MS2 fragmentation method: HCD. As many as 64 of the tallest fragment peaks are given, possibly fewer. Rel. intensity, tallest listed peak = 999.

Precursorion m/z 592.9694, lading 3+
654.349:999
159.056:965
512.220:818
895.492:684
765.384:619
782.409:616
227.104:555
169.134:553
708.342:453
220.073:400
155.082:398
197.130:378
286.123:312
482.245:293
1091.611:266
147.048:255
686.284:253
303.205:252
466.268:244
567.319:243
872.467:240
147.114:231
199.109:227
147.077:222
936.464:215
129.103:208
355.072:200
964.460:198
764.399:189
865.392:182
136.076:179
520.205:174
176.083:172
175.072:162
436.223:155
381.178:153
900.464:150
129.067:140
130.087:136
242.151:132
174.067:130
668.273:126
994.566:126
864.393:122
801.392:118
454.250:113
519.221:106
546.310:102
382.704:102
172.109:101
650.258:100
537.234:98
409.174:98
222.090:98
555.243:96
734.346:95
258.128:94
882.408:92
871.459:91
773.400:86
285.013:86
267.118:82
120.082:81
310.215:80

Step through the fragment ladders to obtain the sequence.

The 3+ precursor ion, m/z 592.9694, has neutral mass 1775.886 Da.

y ions read from the C-terminal end; the starting point is water plus a proton (19.018):
y1 147.114: +128.096 = K
y ion 303.205: +156.091 = possibly R, or G + V (order not shown)
y ion 466.268: +163.063 = Y
y ion 567.319: +101.051 = T
y ion 654.349: +87.030 = S
y ion 782.409: +128.060 = Q
y ion 895.492: +113.083 = L/I
y ion 994.566: +99.074 = V
y ion 1091.611: +97.045 = P
Delta mass, final y ion to intact peptide (MH+): 685.28 = an open gap

From a start of one proton (1.007), the b ions read from the N-terminal end:
b2 175.072: +174.065 = tentatively S + S
b ion 555.243: +380.171 = an open gap
b ion 686.284: +131.041 = M
b ion 882.408: +196.124 = possibly P + V (order not shown)

Putting the steps together: <gap 174.065><gap 380.171>MPVLQSTY<gap 156.091>K. This is not a full sequence. L stands for leucine or isoleucine, which have the same mass.

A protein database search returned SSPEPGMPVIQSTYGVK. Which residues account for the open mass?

174.065 Da is SS, whose residues add up to 174.064.
380.171 Da is PEPG, whose residues add up to 380.170.
156.091 Da is GV, whose residues add up to 156.090.
Whole peptide: calculated 1775.876 Da, measured 1775.886.

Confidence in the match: very strong
Marked peaks: 147.114: y1, 303.205: y3, 466.268: y4, 567.319: y5, 654.349: y6, 782.409: y7, 895.492: y8, 994.566: y9, 1091.611: y10, 546.310: y10^2, 175.072: b2, 555.243: b6, 686.284: b7, 882.408: b9, 129.103: y1-H2O, 130.087: y1-NH3, 764.399: y7-H2O, 765.384: y7-NH3, 382.704: y7-H2O^2, 537.234: b6-H2O, 668.273: b7-H2O, 864.393: b9-H2O, 147.077: a2, 286.123: int PGM, 310.215: int PVI, 381.178: int PEPG, 409.174: int STYG, 482.245: int PGMPV, 512.220: int PEPGM, 136.076: imm Y